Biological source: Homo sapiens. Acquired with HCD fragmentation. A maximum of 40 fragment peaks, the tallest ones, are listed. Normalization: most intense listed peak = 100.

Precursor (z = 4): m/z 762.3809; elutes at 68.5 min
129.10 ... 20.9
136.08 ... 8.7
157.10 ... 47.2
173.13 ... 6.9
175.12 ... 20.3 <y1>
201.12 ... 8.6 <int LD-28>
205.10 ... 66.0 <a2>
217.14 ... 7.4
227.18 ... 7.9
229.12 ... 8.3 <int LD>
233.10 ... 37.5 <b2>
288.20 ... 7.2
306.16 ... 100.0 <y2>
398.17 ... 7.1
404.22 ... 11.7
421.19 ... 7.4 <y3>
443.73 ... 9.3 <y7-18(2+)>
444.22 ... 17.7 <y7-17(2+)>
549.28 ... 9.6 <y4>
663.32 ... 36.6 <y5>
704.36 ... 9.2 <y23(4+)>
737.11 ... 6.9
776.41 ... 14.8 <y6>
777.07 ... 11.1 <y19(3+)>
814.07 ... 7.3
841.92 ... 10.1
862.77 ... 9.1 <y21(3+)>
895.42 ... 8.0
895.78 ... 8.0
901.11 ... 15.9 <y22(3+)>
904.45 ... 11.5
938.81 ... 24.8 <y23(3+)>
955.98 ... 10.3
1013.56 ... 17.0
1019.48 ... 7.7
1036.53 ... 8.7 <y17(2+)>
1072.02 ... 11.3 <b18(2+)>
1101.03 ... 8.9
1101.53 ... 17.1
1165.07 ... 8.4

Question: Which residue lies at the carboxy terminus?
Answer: R = arginine.

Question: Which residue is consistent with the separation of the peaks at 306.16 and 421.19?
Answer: The gap amounts to 115.03; the matching residue is aspartate (D) at residue mass 115.03.

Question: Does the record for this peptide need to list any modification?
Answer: The answer is no.

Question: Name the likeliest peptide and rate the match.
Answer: TMLDEQKEQLNRIEEGLDQINKDMR [99%]